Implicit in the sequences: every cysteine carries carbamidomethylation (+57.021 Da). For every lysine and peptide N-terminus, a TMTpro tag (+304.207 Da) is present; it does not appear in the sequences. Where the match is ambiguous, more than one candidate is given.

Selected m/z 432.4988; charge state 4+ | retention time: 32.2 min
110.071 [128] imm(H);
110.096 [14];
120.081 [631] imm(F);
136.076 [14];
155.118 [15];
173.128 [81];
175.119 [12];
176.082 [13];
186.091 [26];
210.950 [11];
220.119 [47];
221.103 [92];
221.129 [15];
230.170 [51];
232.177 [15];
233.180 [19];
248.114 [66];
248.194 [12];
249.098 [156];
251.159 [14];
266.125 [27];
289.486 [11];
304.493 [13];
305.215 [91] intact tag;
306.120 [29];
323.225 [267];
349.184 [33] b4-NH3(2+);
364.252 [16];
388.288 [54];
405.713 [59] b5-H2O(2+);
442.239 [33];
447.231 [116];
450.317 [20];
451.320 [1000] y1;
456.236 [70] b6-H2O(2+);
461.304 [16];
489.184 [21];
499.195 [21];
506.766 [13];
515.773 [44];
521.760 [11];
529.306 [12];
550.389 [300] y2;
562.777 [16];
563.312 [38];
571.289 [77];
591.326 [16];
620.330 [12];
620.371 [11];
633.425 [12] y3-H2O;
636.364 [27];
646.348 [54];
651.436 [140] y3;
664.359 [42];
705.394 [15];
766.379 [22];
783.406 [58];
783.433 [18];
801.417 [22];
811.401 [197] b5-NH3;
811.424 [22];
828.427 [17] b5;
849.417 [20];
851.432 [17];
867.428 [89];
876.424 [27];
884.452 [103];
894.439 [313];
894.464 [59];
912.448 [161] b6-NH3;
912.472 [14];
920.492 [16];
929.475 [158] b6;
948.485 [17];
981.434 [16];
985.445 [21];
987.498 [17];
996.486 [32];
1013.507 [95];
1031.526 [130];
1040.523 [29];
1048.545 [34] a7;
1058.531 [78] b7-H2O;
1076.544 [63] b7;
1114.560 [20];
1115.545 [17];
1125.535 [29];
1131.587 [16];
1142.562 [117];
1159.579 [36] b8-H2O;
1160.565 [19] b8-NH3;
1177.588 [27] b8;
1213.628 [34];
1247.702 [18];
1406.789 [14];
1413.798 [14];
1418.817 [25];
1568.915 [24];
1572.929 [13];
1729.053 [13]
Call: QHGSNTFTVK [very high, 99%]
PTMs: only the fixed ones | Molecular formula: C64[13C]14H125N17[15N]4O22 | Error: +0.1 ppm | Matched intensity: 50% | From protein: Myc box-dependent-interacting protein 1 (Bin1, O08839) | Position in protein: 273-282 | Protein's organism: Rattus norvegicus | Observed mass: 1725.966 Da

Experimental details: The sample was sourced from Rattus norvegicus. Experimental condition: material: hippocampus; time: young adult (8 weeks old at start); tmt mix: ethanol gavage and water gavage rats; fraction: 10. Proteins were cut into peptides with trypsin. The mass spectrometer was Q Exactive HF.